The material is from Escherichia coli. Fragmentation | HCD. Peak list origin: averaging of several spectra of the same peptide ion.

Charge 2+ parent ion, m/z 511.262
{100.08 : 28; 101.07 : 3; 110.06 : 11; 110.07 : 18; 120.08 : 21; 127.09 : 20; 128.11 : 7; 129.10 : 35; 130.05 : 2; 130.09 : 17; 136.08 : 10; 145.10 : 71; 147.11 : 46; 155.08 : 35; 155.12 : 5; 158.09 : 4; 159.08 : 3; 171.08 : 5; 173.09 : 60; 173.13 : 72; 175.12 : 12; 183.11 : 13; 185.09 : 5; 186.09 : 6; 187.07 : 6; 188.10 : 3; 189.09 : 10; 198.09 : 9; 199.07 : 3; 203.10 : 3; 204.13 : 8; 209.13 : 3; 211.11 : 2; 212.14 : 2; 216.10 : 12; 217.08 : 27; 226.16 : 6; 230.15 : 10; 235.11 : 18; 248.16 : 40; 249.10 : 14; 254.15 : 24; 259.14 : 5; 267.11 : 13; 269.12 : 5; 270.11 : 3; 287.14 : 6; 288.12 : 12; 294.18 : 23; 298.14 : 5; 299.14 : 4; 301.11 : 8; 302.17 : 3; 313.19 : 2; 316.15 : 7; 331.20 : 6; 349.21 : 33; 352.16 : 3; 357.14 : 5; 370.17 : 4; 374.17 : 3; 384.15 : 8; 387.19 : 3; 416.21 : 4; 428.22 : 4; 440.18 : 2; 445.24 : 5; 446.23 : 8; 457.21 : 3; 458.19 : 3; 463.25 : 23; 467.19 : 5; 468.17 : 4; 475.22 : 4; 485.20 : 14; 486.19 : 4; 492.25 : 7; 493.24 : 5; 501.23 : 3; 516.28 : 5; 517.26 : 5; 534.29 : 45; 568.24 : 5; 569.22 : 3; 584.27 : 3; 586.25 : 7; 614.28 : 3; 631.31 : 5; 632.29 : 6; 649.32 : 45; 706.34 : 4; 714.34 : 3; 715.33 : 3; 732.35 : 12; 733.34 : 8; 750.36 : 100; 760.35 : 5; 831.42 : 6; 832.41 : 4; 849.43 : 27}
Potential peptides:
- ATVTDANTTK (confident)
Modifications: none
Monoisotopic mass: 1020.5088 Da
Intensity explained: 65%
Bonds covered: 8 of 9
Order taken from the database: A1-T2
Fragment assignments:
y1: 147.11
y2: 248.16
y3: 349.21
y4: 463.25
y5: 534.29
y6: 649.32
y7: 750.36
y8: 849.43
b2: 173.09
y1-H2O: 129.10
y1-NH3: 130.09
y2-H2O: 230.15
y3-H2O: 331.20
y4-H2O: 445.24
y4-NH3: 446.23
y5-H2O: 516.28
y5-NH3: 517.26
y6-H2O: 631.31
y6-NH3: 632.29
y7-H2O: 732.35
y7-NH3: 733.34
y8-H2O: 831.42
y8-NH3: 832.41
y8-H2O++: 416.21
b2-H2O: 155.08
b3-H2O: 254.15
a2: 145.10
int. AN-CO: 158.09
int. DA-CO: 159.08
int. TT-H2O: 185.09
int. AN: 186.09
int. DA: 187.07
int. NT-CO: 188.10
int. TD-CO: 189.09
int. NT-H2O: 198.09
int. TD-H2O: 199.07
int. TT: 203.10
int. NT: 216.10
int. TD: 217.08
int. ANT-H2O: 269.12
int. TDA-H2O: 270.11
int. ANT: 287.14
int. TDA: 288.12
int. VTD-H2O: 298.14
int. DAN: 301.11
int. TVT: 302.17
int. VTD: 316.15
int. VTDA: 387.19